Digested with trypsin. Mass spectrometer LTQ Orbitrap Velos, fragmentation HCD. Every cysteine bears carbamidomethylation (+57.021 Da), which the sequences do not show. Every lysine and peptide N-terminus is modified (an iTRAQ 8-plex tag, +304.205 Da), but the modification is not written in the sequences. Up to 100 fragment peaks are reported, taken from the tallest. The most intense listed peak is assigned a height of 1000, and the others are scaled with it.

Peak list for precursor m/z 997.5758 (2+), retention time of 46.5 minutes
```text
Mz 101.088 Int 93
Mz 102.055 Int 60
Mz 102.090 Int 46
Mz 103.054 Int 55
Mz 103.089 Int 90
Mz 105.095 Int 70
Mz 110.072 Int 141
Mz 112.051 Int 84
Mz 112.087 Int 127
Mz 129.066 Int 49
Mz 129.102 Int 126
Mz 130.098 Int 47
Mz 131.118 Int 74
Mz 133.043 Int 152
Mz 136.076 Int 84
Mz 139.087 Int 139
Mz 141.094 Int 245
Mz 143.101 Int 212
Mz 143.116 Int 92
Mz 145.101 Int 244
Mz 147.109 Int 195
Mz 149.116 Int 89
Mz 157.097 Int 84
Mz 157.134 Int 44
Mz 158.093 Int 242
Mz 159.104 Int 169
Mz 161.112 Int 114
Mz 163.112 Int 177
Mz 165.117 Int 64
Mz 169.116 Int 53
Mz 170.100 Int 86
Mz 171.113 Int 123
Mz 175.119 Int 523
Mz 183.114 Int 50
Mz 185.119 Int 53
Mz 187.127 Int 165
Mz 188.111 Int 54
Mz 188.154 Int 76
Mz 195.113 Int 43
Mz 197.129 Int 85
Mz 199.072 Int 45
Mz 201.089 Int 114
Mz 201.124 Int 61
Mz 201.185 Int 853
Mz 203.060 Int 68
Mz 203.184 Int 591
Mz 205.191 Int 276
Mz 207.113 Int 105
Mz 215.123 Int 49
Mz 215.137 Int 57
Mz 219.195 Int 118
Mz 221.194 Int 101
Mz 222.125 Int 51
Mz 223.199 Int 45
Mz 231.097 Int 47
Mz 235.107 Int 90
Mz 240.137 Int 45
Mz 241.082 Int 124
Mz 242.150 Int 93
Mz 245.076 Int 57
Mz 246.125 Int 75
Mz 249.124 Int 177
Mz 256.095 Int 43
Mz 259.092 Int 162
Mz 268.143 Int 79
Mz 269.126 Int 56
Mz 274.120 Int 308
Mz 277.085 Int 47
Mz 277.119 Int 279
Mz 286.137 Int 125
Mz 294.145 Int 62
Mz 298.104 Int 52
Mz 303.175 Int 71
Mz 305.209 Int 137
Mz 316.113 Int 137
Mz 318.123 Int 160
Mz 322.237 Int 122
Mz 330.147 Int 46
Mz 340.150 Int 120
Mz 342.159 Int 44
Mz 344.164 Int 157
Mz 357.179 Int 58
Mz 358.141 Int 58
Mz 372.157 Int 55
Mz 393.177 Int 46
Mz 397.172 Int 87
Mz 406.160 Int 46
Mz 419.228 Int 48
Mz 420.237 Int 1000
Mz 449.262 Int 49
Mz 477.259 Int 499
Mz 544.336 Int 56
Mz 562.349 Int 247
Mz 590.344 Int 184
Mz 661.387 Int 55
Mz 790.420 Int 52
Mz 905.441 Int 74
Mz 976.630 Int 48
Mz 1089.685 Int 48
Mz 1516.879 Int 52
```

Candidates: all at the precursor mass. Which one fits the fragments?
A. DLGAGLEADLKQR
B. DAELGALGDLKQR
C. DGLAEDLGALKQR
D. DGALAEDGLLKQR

C; DGLAEDLGALKQR. b and y ions matched to peaks: 5 for A, 4 for B, 10 for C and 5 for D.

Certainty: near certain, 99%
Fragment assignments: b1 420.237, y1 175.119, b2 477.259, a3 562.349, y1-NH3 158.093, b3 590.344, int AED 316.113, cleaved tag 305.209, imm R-NH3 112.087, int DLG 286.137, int GLA 242.150, b6 905.441, y2 303.175, imm E 102.055, int DLGA 357.179, b4 661.387, b5 790.420, int AED-H2O 298.104, a2 449.262, y7 1089.685, y6 976.630